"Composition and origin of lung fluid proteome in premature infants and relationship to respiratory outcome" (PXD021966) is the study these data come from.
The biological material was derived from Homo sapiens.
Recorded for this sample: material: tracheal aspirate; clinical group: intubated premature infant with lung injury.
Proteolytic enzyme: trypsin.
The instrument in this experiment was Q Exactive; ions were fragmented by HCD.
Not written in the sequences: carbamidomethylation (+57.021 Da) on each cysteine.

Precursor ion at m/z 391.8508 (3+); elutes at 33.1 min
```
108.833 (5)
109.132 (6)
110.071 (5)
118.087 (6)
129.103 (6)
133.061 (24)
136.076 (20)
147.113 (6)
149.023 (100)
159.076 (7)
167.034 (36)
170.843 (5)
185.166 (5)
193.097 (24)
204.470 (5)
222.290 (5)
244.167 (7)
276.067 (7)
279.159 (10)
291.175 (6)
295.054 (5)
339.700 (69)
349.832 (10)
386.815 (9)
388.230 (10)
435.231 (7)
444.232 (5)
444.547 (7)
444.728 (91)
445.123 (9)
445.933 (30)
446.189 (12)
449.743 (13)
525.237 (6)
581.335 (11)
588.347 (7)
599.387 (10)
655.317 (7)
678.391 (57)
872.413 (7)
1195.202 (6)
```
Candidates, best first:
- DCGYPHVTPK (prob. 0.99)
Monoisotopic mass: 1172.5284 Da | Error: +1.8 ppm | Explained intensity: 30% | Bond coverage: 5 of 9 | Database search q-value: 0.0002 | From protein: Trefoil factor 3 (TFF3, Q07654) | Protein positions: 41-50 | Organism: Homo sapiens | Precursor neutral mass: 1172.531 Da | Residues whose order the peaks leave open: D1-C2, G3-Y4, H6-T8
Fragment matches:
339.700 → y6^2+
678.391 → y6
136.076 → Imm-Y
449.743 → y8^2+
581.335 → y5
244.167 → y2
276.067 → b2
129.103 → y1-H2O
291.175 → y5^2+
147.113 → y1
110.071 → Imm-H